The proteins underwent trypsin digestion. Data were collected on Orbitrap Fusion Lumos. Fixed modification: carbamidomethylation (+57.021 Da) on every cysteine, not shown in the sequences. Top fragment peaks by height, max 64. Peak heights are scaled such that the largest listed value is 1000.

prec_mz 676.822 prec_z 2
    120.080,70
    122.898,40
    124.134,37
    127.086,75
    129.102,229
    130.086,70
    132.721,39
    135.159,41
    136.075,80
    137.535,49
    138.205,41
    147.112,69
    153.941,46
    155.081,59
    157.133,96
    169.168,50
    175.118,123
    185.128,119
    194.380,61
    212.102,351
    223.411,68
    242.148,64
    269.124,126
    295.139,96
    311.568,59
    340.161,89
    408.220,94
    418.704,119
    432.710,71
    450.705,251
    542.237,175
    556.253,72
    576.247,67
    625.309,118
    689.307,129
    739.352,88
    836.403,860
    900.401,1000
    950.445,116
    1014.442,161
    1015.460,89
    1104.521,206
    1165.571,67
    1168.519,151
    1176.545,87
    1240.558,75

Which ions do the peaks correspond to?
y1 +R 175.118; y4 +GYM[Oxidation] 542.237; y5 +F 689.307; y7 +PN 900.401; y7(2+) 450.705; y8 +N 1014.442; y9(2+) +P 556.253; y10 +G 1168.519; b2 +IA 185.128; b3 +G 242.148; y5-64 625.309; y6-64 739.352; y7-64 836.403; y7-64(2+) 418.704; y8-64 950.445; y10-64 1104.521; y10-17(2+) 576.247; a2 157.133; int(GP-28) 127.086; int(GP) 155.081; int(PN) 212.102; int(GPN) 269.124; int(AGPN) 340.161; Imm-F 120.080; Imm-Y 136.075

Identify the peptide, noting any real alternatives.
IAGPNPNFGYM[Oxidation]R (firm, 99%)

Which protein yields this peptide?
Protein tas (Fjoh_0830, A5FLP8), residues 88 to 99.

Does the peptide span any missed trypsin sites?
Count: 0.